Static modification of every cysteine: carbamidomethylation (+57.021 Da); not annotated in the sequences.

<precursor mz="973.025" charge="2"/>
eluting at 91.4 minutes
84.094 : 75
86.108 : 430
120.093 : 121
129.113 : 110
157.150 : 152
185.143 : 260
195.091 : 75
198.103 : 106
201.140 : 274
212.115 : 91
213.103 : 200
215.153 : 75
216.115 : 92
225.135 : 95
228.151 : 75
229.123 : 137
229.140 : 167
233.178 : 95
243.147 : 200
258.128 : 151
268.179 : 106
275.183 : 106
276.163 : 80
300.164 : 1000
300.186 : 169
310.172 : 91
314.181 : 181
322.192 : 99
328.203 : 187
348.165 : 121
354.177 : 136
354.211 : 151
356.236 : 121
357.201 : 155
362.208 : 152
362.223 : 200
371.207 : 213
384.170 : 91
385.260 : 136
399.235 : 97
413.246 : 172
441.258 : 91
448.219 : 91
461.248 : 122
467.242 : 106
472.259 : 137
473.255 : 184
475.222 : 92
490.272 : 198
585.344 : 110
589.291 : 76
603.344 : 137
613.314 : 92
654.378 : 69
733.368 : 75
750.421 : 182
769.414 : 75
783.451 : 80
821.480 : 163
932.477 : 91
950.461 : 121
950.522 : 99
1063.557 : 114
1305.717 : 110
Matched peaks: 275.183 y3 +GAK, 362.208 y4 +S, 490.272 y5 +Q, 603.344 y6 +L, 750.421 y7 +F, 821.480 y8 +A, 950.522 y9 +E, 1063.557 y10 +L, 1305.717 y12 +EL, 300.164 b3 +ALD, 413.246 b4 +L, 769.414 b7 +VQE, 472.259 y5-H2O, 473.255 y5-NH3, 585.344 y6-H2O, 733.368 y7-NH3, 932.477 y9-H2O, 467.242 y9-NH3^2, 348.165 internal EAF, 461.248 internal LEAF
Interpretation: ALDLVQELLEAFLQSGAK
ID confidence: 0.99
PTMs: none
Bond coverage: 12 of 17
Source protein: Porphobilinogen deaminase (hemC, A0ABD7CAS7)
Precursor neutral mass: 1944.035 Da

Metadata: Recorded for this sample: organism: Helicobacter pylori. The protease used was trypsin.